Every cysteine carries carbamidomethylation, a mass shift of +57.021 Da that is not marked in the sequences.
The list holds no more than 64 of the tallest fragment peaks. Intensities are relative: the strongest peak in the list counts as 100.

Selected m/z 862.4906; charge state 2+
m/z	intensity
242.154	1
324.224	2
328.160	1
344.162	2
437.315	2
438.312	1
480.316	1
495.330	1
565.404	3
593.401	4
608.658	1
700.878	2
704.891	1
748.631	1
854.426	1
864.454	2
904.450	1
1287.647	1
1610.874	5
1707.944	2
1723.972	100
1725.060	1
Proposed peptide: IPIIGVGGIMNGVDAVAK
Match probability: 90%
Other candidates: none found
Calculated monoisotopic mass: 1722.9702 Da | Mass error: -2.1 ppm | Intensity explained: 88% | Bond coverage: 5 of 17
Labelled peaks:
242.154	1	?
324.224	2	b3
328.160	1	?
344.162	2	?
437.315	2	b4
438.312	1	?
480.316	1	?
495.330	1	?
565.404	3	a6
593.401	4	b6
608.658	1	?
700.878	2	y15²⁺
704.891	1	?
748.631	1	?
854.426	1	?
864.454	2	?
904.450	1	y9
1287.647	1	y14
1610.874	5	y17
1707.944	2	?
1723.972	100	prec
1725.060	1	?

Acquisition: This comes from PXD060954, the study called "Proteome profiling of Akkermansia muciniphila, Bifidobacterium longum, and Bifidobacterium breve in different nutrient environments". Sample from Akkermansia muciniphila ATCC BAA-835. The sample: strain: ATCC BAA-835; treatment: monoculture; medium: BHI base medium; material: cell pellet; time: 24 h. Digested with trypsin. Spectra were acquired on timsTOF Pro.